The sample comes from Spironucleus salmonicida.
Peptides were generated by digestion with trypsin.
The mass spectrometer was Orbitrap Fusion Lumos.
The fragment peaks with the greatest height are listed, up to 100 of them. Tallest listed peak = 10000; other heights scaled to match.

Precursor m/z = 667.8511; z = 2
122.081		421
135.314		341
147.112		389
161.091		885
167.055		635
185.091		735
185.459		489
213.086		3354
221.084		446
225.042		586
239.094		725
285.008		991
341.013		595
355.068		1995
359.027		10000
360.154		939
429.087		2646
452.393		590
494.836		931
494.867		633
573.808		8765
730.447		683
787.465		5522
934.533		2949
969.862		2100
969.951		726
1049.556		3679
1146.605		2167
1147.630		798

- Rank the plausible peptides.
  TSPDFGSLQAAIK - confident, 99%

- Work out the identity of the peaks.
  m/z 147.11: y1
m/z 161.09: a2
m/z 185.09: internal-SP
m/z 213.09: internal-PD
m/z 360.15: internal-PDF
m/z 573.81: y11++
m/z 730.45: y7
m/z 787.47: y8
m/z 934.53: y9
m/z 1049.56: y10
m/z 1146.61: y11

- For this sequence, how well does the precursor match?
  Calculated m/z 667.8512 implies an error of -0.1 ppm.

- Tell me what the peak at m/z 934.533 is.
  The signal at m/z 934.533 is annotated y9: the last 9 residues (FGSLQAAIK), charge 1+.

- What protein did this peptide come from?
  RhoGAP domain-containing protein (SS50377_13848, V6LNK3), residues 118 to 130.